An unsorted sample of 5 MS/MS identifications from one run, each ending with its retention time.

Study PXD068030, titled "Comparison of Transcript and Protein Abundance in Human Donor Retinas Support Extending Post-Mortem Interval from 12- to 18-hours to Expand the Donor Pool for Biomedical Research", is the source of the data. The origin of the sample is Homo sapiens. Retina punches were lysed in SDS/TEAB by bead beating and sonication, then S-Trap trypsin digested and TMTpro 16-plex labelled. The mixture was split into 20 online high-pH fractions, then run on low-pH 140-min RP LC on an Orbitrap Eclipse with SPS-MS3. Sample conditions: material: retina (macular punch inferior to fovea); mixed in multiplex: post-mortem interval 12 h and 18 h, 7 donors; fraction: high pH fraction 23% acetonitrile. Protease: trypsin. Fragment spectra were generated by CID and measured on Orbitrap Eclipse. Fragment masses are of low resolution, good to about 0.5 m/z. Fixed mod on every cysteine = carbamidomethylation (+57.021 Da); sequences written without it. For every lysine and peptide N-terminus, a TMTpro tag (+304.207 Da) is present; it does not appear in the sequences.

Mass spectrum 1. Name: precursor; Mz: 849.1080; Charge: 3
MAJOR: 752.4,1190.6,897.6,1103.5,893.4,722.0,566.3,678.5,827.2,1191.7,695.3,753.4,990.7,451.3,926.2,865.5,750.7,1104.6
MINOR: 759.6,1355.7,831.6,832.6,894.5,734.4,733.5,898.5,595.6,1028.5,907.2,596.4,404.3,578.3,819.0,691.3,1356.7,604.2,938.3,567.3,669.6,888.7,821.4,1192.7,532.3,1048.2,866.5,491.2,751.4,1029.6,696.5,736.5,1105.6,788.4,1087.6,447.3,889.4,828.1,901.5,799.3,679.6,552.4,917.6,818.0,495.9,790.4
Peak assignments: 451.3 (y1), 566.3 (y2), 695.3 (y3), 752.4 (y4), 865.5 (y5), 1028.5 (y6), 1355.7 (y9), 678.5 (y9^2+), 722.0 (y10^2+), 827.2 (y12^2+), 907.2 (y13^2+), 404.3 (b1), 532.3 (b2), 733.5 (b4), 893.4 (b5), 1103.5 (b7), 1190.6 (b8), 595.6 (b8^2+), 759.6 (b11^2+), 897.6 (b13^2+), 926.2 (b14^2+), 990.7 (b15^2+), 1048.2 (b16^2+), 734.4 (y4-H2O), 669.6 (y9-H2O^2+), 818.0 (y12-H2O^2+), 888.7 (b13-H2O^2+), 567.3 (y2 isotope), 696.5 (y3 isotope), 753.4 (y4 isotope), 866.5 (y5 isotope), 894.5 (b5 isotope), 1029.6 (y6 isotope), 1104.6 (b7 isotope), 1191.7 (b8 isotope), 1356.7 (y9 isotope)
Rank 1: VQSNCPLSPTEYLGEDK
Estimated confidence: very high
RT: 66.6 min

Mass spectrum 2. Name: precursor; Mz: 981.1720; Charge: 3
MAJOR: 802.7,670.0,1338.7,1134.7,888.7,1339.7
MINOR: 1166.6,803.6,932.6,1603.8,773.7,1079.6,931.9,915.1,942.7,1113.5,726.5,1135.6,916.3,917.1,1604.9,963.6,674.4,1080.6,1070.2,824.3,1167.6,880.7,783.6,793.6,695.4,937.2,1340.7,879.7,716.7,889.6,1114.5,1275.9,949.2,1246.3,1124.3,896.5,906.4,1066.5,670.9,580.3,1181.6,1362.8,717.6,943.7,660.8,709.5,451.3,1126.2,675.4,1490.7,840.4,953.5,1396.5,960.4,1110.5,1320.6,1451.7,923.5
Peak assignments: 580.3 (y2), 709.5 (y3), 840.4 (y4), 1113.5 (y7), 1338.7 (y10), 670.0 (y10^2+), 1451.7 (y11), 726.5 (y11^2+), 888.7 (y14^2+), 931.9 (y15^2+), 1124.3 (y19^2+), 695.4 (b4), 1079.6 (b8), 1166.6 (b9), 1490.7 (b12), 1603.8 (b13), 802.7 (b13^2+), 915.1 (b16^2+), 1181.6 (b21^2+), 1246.3 (b22^2+), 1320.6 (y10-H2O), 1080.6 (b8 isotope), 1114.5 (y7 isotope), 1339.7 (y10 isotope), 1604.9 (b13 isotope)
Rank 1: SSDTPSSLSPLNLPGAGSEMEEK
Estimated confidence: very high
RT: 72.6 min

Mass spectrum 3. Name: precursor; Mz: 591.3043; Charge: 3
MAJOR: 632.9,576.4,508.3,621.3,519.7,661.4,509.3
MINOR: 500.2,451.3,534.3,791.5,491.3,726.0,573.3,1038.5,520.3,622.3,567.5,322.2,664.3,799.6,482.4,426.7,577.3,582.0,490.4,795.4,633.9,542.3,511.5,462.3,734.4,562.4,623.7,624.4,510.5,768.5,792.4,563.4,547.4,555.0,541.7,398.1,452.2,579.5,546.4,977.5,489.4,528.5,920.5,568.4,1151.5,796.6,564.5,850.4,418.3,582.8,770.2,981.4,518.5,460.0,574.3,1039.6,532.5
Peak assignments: 322.2 (y2), 451.3 (y3), 508.3 (y4), 621.3 (y5), 734.4 (y6), 791.5 (y7), 920.5 (y8), 977.5 (y9), 489.4 (y9^2+), 555.0 (y10^2+), 664.3 (b4), 795.4 (b5), 981.4 (b7), 1038.5 (b8), 519.7 (b8^2+), 1151.5 (b9), 576.4 (b9^2+), 632.9 (b10^2+), 661.4 (b11^2+), 726.0 (b12^2+), 491.3 (b7^2+ or y4-NH3), 452.2 (y3 isotope), 509.3 (y4 isotope), 622.3 (y5 isotope), 792.4 (y7 isotope), 796.6 (b5 isotope), 1039.6 (b8 isotope)
Rank 1: SGTNMGEGLLGEFR
Estimated confidence: very high
RT: 70.4 min

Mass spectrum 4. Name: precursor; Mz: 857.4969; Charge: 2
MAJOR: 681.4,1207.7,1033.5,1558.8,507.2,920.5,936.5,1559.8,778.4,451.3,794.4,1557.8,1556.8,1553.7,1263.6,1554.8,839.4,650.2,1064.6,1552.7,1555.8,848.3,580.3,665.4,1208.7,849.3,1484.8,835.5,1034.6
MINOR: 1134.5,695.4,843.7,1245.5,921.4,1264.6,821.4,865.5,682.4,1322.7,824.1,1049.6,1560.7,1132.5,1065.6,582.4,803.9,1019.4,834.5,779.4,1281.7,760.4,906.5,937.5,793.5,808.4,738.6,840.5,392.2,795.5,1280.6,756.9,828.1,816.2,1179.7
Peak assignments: 451.3 (y1), 580.3 (y2), 681.4 (y3), 794.4 (y4), 865.5 (y5), 936.5 (y6), 1049.6 (y7), 1207.7 (y9), 1322.7 (y10), 392.2 (b1), 507.2 (b2), 665.4 (b4), 778.4 (b5), 920.5 (b7), 1033.5 (b8), 1134.5 (b9), 1263.6 (b10), 760.4 (b5-H2O), 1245.5 (b10-H2O), 821.4 (a6), 682.4 (y3 isotope), 779.4 (b5 isotope), 795.5 (y4 isotope), 921.4 (b7 isotope), 937.5 (y6 isotope), 1034.6 (b8 isotope), 1208.7 (y9 isotope), 1264.6 (b10 isotope)
Rank 1: SDGTIAAITEK
Estimated confidence: very high
RT: 55.0 min

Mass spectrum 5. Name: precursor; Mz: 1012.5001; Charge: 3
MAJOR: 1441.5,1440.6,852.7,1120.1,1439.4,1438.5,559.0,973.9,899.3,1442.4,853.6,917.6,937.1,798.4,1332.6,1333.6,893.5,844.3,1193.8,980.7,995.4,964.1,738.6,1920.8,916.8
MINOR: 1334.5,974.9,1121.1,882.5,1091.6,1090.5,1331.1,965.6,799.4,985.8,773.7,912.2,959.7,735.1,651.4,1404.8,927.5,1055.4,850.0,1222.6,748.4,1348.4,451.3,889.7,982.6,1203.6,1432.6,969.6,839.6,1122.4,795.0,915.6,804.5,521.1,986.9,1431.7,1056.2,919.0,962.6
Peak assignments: 651.4 (y5), 798.4 (y6), 927.5 (y7), 1090.5 (y8), 1203.6 (y9), 1332.6 (y10), 850.0 (y20^3+), 1331.1 (y21^2+), 748.4 (b4), 559.0 (b7^2+), 738.6 (b10^2+), 795.0 (b11^2+), 852.7 (b12^2+), 916.8 (b13^2+), 973.9 (b14^2+), 1055.4 (b15^2+), 1431.7 (b21^2+), 799.4 (y6 isotope), 1333.6 (y10 isotope)
Rank 1: ALCVRPDVMELDELYEFPEYSR
Estimated confidence: very high
RT: 91.5 min